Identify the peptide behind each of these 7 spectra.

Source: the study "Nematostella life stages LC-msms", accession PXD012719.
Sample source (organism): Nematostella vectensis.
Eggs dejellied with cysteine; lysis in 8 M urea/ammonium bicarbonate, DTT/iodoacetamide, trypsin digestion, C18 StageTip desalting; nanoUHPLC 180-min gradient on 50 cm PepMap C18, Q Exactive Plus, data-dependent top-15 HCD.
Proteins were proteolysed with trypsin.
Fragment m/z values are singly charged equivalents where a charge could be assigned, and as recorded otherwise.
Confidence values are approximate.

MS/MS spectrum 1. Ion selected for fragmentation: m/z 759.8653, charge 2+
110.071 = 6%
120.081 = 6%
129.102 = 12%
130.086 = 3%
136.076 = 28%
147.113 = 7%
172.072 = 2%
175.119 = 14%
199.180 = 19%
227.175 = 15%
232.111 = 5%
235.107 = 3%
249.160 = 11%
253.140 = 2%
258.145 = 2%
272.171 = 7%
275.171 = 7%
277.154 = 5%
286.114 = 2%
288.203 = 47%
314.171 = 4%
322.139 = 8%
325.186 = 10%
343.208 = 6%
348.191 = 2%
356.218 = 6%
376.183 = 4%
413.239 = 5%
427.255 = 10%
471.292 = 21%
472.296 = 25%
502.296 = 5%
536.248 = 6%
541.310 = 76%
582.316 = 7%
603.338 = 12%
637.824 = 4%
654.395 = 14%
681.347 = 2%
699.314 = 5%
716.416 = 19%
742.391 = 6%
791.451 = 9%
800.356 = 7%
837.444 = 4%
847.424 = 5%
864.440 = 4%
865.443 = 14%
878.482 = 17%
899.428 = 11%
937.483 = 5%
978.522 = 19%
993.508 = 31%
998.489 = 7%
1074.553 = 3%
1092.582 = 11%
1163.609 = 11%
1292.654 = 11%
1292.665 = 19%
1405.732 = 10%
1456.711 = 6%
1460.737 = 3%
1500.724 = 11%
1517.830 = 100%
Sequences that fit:
#1 SAYAQVVTYGMNSK: fairly high
Order not fixed by the main ion series: S1-Y3, A4-Q5, G10-M11, N12-S13
Fragment ions:
110.071 = 6% none
120.081 = 6% none
129.102 = 12% y1-H2O
130.086 = 3% y1-NH3
136.076 = 28% imm. Y
147.113 = 7% y1
172.072 = 2% none
175.119 = 14% none
199.180 = 19% none
227.175 = 15% none
232.111 = 5% none
235.107 = 3% none
249.160 = 11% none
253.140 = 2% none
258.145 = 2% none
272.171 = 7% none
275.171 = 7% none
277.154 = 5% none
286.114 = 2% none
288.203 = 47% none
314.171 = 4% none
322.139 = 8% b3
325.186 = 10% none
343.208 = 6% none
348.191 = 2% y3
356.218 = 6% none
376.183 = 4% none
413.239 = 5% none
427.255 = 10% none
471.292 = 21% none
472.296 = 25% none
502.296 = 5% none
536.248 = 6% y5
541.310 = 76% none
582.316 = 7% none
603.338 = 12% none
637.824 = 4% none
654.395 = 14% none
681.347 = 2% none
699.314 = 5% y6
716.416 = 19% none
742.391 = 6% none
791.451 = 9% none
800.356 = 7% y7
837.444 = 4% none
847.424 = 5% none
864.440 = 4% none
865.443 = 14% none
878.482 = 17% none
899.428 = 11% y8
937.483 = 5% none
978.522 = 19% none
993.508 = 31% none
998.489 = 7% y9
1074.553 = 3% none
1092.582 = 11% none
1163.609 = 11% none
1292.654 = 11% none
1292.665 = 19% none
1405.732 = 10% none
1456.711 = 6% none
1460.737 = 3% none
1500.724 = 11% none
1517.830 = 100% none

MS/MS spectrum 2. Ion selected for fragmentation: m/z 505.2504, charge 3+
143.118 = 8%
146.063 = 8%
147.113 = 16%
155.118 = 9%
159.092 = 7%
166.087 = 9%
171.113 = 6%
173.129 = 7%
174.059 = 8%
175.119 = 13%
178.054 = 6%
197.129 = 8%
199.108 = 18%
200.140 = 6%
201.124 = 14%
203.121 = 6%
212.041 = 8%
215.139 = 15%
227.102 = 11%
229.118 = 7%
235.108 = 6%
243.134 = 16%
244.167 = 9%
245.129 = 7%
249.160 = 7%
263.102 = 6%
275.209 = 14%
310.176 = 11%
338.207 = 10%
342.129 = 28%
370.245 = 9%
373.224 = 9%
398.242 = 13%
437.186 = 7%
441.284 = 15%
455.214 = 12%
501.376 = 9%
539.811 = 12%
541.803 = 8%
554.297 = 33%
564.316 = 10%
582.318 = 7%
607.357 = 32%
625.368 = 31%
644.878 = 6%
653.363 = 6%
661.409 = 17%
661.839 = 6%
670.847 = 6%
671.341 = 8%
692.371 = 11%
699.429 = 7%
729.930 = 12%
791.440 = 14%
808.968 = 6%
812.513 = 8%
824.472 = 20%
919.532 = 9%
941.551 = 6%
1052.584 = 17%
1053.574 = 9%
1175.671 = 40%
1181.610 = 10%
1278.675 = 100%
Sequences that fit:
#1 (ac)-MEEYKVQFLER: fairly high
Order not fixed by the main ion series: F8-E10
Fragment ions:
143.118 = 8% none
146.063 = 8% a1
147.113 = 16% none
155.118 = 9% none
159.092 = 7% none
166.087 = 9% none
171.113 = 6% none
173.129 = 7% none
174.059 = 8% b1
175.119 = 13% y1
178.054 = 6% none
197.129 = 8% none
199.108 = 18% none
200.140 = 6% none
201.124 = 14% none
203.121 = 6% none
212.041 = 8% none
215.139 = 15% none
227.102 = 11% none
229.118 = 7% none
235.108 = 6% none
243.134 = 16% none
244.167 = 9% none
245.129 = 7% none
249.160 = 7% none
263.102 = 6% none
275.209 = 14% none
310.176 = 11% none
338.207 = 10% none
342.129 = 28% none
370.245 = 9% none
373.224 = 9% none
398.242 = 13% none
437.186 = 7% none
441.284 = 15% none
455.214 = 12% none
501.376 = 9% none
539.811 = 12% none
541.803 = 8% y8++
554.297 = 33% none
564.316 = 10% y4
582.318 = 7% none
607.357 = 32% none
625.368 = 31% none
644.878 = 6% none
653.363 = 6% none
661.409 = 17% none
661.839 = 6% y10-H2O++
670.847 = 6% y10++
671.341 = 8% none
692.371 = 11% y5
699.429 = 7% none
729.930 = 12% none
791.440 = 14% y6
808.968 = 6% none
812.513 = 8% none
824.472 = 20% none
919.532 = 9% y7
941.551 = 6% none
1052.584 = 17% none
1053.574 = 9% none
1175.671 = 40% none
1181.610 = 10% none
1278.675 = 100% none

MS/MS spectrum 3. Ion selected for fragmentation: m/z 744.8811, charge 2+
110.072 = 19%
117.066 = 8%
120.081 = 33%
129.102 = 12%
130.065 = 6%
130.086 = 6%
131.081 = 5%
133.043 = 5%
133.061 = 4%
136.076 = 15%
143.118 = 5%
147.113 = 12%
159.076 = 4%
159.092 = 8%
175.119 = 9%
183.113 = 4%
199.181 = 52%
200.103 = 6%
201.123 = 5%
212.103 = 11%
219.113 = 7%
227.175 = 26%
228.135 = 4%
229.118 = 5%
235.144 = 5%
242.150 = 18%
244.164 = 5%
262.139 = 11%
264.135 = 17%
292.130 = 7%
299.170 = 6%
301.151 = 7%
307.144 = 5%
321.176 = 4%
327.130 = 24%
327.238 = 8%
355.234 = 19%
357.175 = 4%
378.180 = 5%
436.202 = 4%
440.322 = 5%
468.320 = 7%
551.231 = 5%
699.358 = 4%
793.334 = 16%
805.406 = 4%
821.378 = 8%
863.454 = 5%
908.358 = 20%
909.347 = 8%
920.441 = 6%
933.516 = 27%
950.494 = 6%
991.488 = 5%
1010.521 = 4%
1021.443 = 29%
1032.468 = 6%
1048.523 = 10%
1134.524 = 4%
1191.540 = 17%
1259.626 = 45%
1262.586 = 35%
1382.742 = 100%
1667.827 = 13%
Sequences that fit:
#1 LIAGLLDNQDDSSK: high
Order not fixed by the main ion series: N8-Q9
Fragment ions:
110.072 = 19% none
117.066 = 8% none
120.081 = 33% none
129.102 = 12% y1-H2O
130.065 = 6% none
130.086 = 6% y1-NH3
131.081 = 5% none
133.043 = 5% none
133.061 = 4% none
136.076 = 15% none
143.118 = 5% none
147.113 = 12% y1
159.076 = 4% none
159.092 = 8% none
175.119 = 9% none
183.113 = 4% none
199.181 = 52% a2
200.103 = 6% none
201.123 = 5% none
212.103 = 11% none
219.113 = 7% none
227.175 = 26% b2
228.135 = 4% none
229.118 = 5% none
235.144 = 5% none
242.150 = 18% internal IAG
244.164 = 5% none
262.139 = 11% none
264.135 = 17% none
292.130 = 7% none
299.170 = 6% none
301.151 = 7% none
307.144 = 5% none
321.176 = 4% y3
327.130 = 24% none
327.238 = 8% a4
355.234 = 19% b4
357.175 = 4% none
378.180 = 5% none
436.202 = 4% y4
440.322 = 5% a5
468.320 = 7% b5
551.231 = 5% y5
699.358 = 4% none
793.334 = 16% y7
805.406 = 4% none
821.378 = 8% none
863.454 = 5% none
908.358 = 20% y8
909.347 = 8% none
920.441 = 6% none
933.516 = 27% none
950.494 = 6% none
991.488 = 5% none
1010.521 = 4% none
1021.443 = 29% y9
1032.468 = 6% none
1048.523 = 10% none
1134.524 = 4% y10
1191.540 = 17% y11
1259.626 = 45% none
1262.586 = 35% y12
1382.742 = 100% none
1667.827 = 13% none

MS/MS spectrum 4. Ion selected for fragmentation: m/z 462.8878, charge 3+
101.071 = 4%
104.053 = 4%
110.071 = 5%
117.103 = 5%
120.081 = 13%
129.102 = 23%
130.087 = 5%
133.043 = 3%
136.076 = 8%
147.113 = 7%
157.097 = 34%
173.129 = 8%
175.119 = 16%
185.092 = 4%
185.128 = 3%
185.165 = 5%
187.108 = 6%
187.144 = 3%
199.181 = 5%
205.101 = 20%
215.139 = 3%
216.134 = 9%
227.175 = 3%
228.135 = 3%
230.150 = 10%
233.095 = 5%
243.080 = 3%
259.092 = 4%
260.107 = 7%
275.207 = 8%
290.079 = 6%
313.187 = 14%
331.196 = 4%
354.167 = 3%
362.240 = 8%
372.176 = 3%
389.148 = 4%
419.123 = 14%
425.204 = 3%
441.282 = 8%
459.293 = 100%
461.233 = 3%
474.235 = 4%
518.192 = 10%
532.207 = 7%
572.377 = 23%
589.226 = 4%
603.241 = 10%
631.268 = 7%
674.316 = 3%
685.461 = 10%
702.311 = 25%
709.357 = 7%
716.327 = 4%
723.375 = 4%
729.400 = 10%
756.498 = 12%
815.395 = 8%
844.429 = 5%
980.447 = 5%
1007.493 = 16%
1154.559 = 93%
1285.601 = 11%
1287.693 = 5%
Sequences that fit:
#1 TMFYDRVPSDR: high
Order not fixed by the main ion series: R6-V7, P8-D10
Fragment ions:
101.071 = 4% none
104.053 = 4% imm. M
110.071 = 5% none
117.103 = 5% none
120.081 = 13% imm. F
129.102 = 23% none
130.087 = 5% none
133.043 = 3% none
136.076 = 8% imm. Y
147.113 = 7% none
157.097 = 34% none
173.129 = 8% none
175.119 = 16% y1
185.092 = 4% none
185.128 = 3% none
185.165 = 5% none
187.108 = 6% none
187.144 = 3% none
199.181 = 5% none
205.101 = 20% a2
215.139 = 3% none
216.134 = 9% none
227.175 = 3% none
228.135 = 3% none
230.150 = 10% none
233.095 = 5% b2
243.080 = 3% none
259.092 = 4% none
260.107 = 7% none
275.207 = 8% none
290.079 = 6% none
313.187 = 14% none
331.196 = 4% none
354.167 = 3% none
362.240 = 8% none
372.176 = 3% none
389.148 = 4% none
419.123 = 14% none
425.204 = 3% none
441.282 = 8% none
459.293 = 100% none
461.233 = 3% none
474.235 = 4% y4
518.192 = 10% none
532.207 = 7% none
572.377 = 23% none
589.226 = 4% none
603.241 = 10% none
631.268 = 7% none
674.316 = 3% none
685.461 = 10% none
702.311 = 25% none
709.357 = 7% none
716.327 = 4% none
723.375 = 4% none
729.400 = 10% y6
756.498 = 12% none
815.395 = 8% none
844.429 = 5% y7
980.447 = 5% none
1007.493 = 16% y8
1154.559 = 93% y9
1285.601 = 11% y10
1287.693 = 5% none

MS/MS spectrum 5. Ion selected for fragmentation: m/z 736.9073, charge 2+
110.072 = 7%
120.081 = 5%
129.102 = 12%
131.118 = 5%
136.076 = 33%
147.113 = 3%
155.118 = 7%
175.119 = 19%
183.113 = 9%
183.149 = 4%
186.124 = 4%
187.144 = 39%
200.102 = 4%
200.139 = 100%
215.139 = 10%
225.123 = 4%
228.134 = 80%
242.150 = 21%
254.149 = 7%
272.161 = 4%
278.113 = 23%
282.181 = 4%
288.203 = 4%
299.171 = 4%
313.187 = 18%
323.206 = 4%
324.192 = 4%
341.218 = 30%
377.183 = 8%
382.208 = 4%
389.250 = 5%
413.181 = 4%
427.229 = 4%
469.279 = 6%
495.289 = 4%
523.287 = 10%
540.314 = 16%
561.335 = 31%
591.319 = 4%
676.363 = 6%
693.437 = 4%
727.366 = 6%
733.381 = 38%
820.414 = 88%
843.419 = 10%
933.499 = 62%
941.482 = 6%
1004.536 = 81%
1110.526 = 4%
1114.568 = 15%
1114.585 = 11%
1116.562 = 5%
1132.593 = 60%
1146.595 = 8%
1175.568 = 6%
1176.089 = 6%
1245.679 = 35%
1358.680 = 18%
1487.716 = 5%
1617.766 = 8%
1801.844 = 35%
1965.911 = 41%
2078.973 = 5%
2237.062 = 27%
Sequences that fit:
#1 NILQALSGDATTLR: high
Order not fixed by the main ion series: N1-I2, A10-T11
Fragment ions:
110.072 = 7% none
120.081 = 5% none
129.102 = 12% none
131.118 = 5% none
136.076 = 33% none
147.113 = 3% none
155.118 = 7% none
175.119 = 19% y1
183.113 = 9% none
183.149 = 4% none
186.124 = 4% none
187.144 = 39% internal TL-CO
200.102 = 4% internal QA
200.139 = 100% a2
215.139 = 10% internal TL
225.123 = 4% none
228.134 = 80% b2
242.150 = 21% internal LQ
254.149 = 7% internal ALS-H2O
272.161 = 4% internal ALS
278.113 = 23% none
282.181 = 4% none
288.203 = 4% y2
299.171 = 4% none
313.187 = 18% internal LQA
323.206 = 4% b3-H2O
324.192 = 4% b3-NH3
341.218 = 30% b3
377.183 = 8% none
382.208 = 4% none
389.250 = 5% y3
413.181 = 4% none
427.229 = 4% none
469.279 = 6% b4
495.289 = 4% none
523.287 = 10% b5-NH3
540.314 = 16% b5
561.335 = 31% y5
591.319 = 4% none
676.363 = 6% y6
693.437 = 4% none
727.366 = 6% none
733.381 = 38% y7
820.414 = 88% y8
843.419 = 10% none
933.499 = 62% y9
941.482 = 6% none
1004.536 = 81% y10
1110.526 = 4% none
1114.568 = 15% none
1114.585 = 11% y11-H2O
1116.562 = 5% none
1132.593 = 60% y11
1146.595 = 8% none
1175.568 = 6% none
1176.089 = 6% none
1245.679 = 35% y12
1358.680 = 18% none
1487.716 = 5% none
1617.766 = 8% none
1801.844 = 35% none
1965.911 = 41% none
2078.973 = 5% none
2237.062 = 27% none

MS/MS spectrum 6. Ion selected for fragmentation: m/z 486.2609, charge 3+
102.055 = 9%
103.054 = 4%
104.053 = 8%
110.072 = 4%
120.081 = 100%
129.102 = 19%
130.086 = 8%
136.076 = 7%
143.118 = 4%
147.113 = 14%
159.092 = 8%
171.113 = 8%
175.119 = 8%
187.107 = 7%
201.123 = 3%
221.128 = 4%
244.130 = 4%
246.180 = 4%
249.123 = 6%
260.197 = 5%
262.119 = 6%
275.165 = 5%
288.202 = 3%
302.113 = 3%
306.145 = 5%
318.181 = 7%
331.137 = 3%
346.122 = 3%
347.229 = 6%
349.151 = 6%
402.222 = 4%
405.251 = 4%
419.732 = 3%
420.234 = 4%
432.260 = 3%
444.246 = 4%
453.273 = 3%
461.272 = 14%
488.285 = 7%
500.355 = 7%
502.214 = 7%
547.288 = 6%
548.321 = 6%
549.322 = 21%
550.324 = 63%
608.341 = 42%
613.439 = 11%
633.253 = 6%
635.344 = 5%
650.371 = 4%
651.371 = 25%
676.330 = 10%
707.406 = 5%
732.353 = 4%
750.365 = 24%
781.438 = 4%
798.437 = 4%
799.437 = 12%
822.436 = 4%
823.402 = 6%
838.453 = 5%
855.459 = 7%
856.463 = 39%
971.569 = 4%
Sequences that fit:
#1 KYLTEDVFNSLK: high
Order not fixed by the main ion series: K1-L3, T4-E5
Fragment ions:
102.055 = 9% imm. E
103.054 = 4% none
104.053 = 8% none
110.072 = 4% none
120.081 = 100% imm. F
129.102 = 19% y1-H2O
130.086 = 8% y1-NH3
136.076 = 7% imm. Y
143.118 = 4% none
147.113 = 14% y1
159.092 = 8% none
171.113 = 8% none
175.119 = 8% none
187.107 = 7% none
201.123 = 3% none
221.128 = 4% none
244.130 = 4% none
246.180 = 4% none
249.123 = 6% none
260.197 = 5% y2
262.119 = 6% none
275.165 = 5% none
288.202 = 3% none
302.113 = 3% none
306.145 = 5% none
318.181 = 7% none
331.137 = 3% internal FNS-H2O
346.122 = 3% internal TED
347.229 = 6% y3
349.151 = 6% internal FNS
402.222 = 4% none
405.251 = 4% b3
419.732 = 3% none
420.234 = 4% none
432.260 = 3% none
444.246 = 4% y4-NH3
453.273 = 3% none
461.272 = 14% y4
488.285 = 7% b4-H2O
500.355 = 7% none
502.214 = 7% none
547.288 = 6% none
548.321 = 6% none
549.322 = 21% none
550.324 = 63% none
608.341 = 42% y5
613.439 = 11% none
633.253 = 6% none
635.344 = 5% b5
650.371 = 4% none
651.371 = 25% none
676.330 = 10% none
707.406 = 5% y6
732.353 = 4% b6-H2O
750.365 = 24% b6
781.438 = 4% none
798.437 = 4% none
799.437 = 12% none
822.436 = 4% y7
823.402 = 6% none
838.453 = 5% none
855.459 = 7% none
856.463 = 39% none
971.569 = 4% none

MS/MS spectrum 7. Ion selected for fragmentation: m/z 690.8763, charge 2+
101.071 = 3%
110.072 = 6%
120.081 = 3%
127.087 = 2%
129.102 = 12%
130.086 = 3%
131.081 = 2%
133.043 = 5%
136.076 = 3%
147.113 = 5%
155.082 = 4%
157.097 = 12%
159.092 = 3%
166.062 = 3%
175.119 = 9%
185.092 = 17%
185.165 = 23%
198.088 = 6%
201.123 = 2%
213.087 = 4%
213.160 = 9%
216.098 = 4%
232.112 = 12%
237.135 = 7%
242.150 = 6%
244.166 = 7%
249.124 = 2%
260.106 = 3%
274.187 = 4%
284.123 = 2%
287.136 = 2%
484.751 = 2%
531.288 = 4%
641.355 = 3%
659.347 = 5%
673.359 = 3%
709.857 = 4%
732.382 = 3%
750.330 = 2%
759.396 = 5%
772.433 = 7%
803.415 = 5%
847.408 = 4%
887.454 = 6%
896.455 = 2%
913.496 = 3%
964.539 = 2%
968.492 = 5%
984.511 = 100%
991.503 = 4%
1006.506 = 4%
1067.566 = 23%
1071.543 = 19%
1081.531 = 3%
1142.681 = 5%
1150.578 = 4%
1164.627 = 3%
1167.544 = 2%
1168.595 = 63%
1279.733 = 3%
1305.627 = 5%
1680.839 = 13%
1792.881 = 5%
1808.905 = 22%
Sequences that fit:
#1 VLPSPDLQQEVR: high
Order not fixed by the main ion series: V1-L2, Q9-E10
Fragment ions:
101.071 = 3% imm. Q
110.072 = 6% none
120.081 = 3% none
127.087 = 2% none
129.102 = 12% none
130.086 = 3% none
131.081 = 2% none
133.043 = 5% none
136.076 = 3% none
147.113 = 5% none
155.082 = 4% none
157.097 = 12% internal PS-CO
159.092 = 3% none
166.062 = 3% none
175.119 = 9% y1
185.092 = 17% internal PS
185.165 = 23% a2
198.088 = 6% none
201.123 = 2% none
213.087 = 4% internal PD
213.160 = 9% b2
216.098 = 4% none
232.112 = 12% none
237.135 = 7% none
242.150 = 6% internal LQ
244.166 = 7% none
249.124 = 2% none
260.106 = 3% none
274.187 = 4% y2
284.123 = 2% none
287.136 = 2% none
484.751 = 2% none
531.288 = 4% y4
641.355 = 3% none
659.347 = 5% y5
673.359 = 3% none
709.857 = 4% none
732.382 = 3% none
750.330 = 2% none
759.396 = 5% none
772.433 = 7% y6
803.415 = 5% none
847.408 = 4% none
887.454 = 6% y7
896.455 = 2% none
913.496 = 3% none
964.539 = 2% none
968.492 = 5% none
984.511 = 100% y8
991.503 = 4% none
1006.506 = 4% none
1067.566 = 23% none
1071.543 = 19% y9
1081.531 = 3% none
1142.681 = 5% none
1150.578 = 4% y10-H2O
1164.627 = 3% none
1167.544 = 2% none
1168.595 = 63% y10
1279.733 = 3% none
1305.627 = 5% none
1680.839 = 13% none
1792.881 = 5% none
1808.905 = 22% none